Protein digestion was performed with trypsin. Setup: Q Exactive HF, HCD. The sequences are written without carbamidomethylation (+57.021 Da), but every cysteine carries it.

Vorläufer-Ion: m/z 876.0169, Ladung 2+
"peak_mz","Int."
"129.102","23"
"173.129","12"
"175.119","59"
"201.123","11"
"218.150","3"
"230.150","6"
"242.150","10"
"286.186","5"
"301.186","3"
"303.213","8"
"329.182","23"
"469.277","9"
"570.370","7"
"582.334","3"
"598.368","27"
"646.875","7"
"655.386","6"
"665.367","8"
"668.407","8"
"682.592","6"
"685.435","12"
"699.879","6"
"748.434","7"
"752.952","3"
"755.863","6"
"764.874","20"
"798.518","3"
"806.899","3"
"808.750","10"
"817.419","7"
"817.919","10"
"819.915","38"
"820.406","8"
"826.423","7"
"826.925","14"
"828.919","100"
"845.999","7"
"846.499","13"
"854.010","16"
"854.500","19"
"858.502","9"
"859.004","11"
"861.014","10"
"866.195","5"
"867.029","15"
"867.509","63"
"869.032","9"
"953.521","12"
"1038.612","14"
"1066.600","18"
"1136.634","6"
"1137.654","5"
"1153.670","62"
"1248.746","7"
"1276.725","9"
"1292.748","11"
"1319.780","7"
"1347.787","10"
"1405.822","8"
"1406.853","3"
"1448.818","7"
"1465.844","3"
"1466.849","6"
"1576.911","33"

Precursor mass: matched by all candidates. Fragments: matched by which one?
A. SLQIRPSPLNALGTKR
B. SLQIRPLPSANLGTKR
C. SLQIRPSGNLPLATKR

Result: C, SLQIRPSGNLPLATKR. Number of matched b and y ions: 10 for A, 10 for B and 16 for C.

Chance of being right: 99%
Peak assignments: y1 +R = 175.119, y2 +K = 303.213, y6 = 685.435, y7 +L = 798.518, y11 = 1153.670, y12^2 +R = 655.386, b2 +SL = 201.123, b3 +Q = 329.182, b5 +IR = 598.368, b9 = 953.521, b10 +L = 1066.600, b11^2 +P = 582.334, b12 +L = 1276.725, b13 +A = 1347.787, b14 +T = 1448.818, b15 +K = 1576.911, y2-NH3 = 286.186, y5-H2O = 570.370, y6-NH3 = 668.407, y10-H2O = 1038.612, y11-NH3 = 1136.634, y12-NH3 = 1292.748, y12-NH3^2 = 646.875, y13-NH3 = 1405.822, a2 = 173.129, a3 = 301.186, a12 = 1248.746, a13 = 1319.780, parent-NH3^2 = 867.509, internal-TK = 230.150, internal-LQ = 242.150